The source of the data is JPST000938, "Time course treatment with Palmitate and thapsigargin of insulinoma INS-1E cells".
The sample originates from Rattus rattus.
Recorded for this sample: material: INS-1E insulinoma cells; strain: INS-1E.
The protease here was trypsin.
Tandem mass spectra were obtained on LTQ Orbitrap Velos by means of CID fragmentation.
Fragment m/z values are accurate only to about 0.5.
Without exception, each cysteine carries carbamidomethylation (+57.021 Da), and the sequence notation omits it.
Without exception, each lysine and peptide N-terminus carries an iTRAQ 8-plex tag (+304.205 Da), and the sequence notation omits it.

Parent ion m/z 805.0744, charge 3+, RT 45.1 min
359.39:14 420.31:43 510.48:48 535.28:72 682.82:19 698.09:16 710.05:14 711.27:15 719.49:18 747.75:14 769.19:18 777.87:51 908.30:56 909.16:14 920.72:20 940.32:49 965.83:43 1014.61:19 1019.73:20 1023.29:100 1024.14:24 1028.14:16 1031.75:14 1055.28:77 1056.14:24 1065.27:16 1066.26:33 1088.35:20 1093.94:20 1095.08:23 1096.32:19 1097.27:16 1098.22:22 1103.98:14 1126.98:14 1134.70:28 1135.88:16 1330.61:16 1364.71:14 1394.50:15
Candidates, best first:
  DDTM[+15.9949]HETEDVKEAIR (confident)
Modified residues: oxidation on M4 | Elemental formula: C86[13C]14H165N27[15N]2O37S | Monoisotopic mass: 2412.2052 Da | Error: -1.6 ppm | Explained intensity: 37% | Residues the ladder does not order: T3-E6, T7-E8, K11-E12, A13-R15
Interpreted peaks:
m/z 359.39: y3
m/z 420.31: b1
m/z 510.48: y6^2
m/z 535.28: b2
m/z 682.82: y9^2
m/z 698.09: b9^2
m/z 747.75: y10^2 or b10^2
m/z 920.72: y5
m/z 940.32: y13^2
m/z 1019.73: y6
m/z 1028.14: b12^2
m/z 1134.70: y7
m/z 1135.88: y7 iso1
m/z 1364.71: y9
m/z 1394.50: b9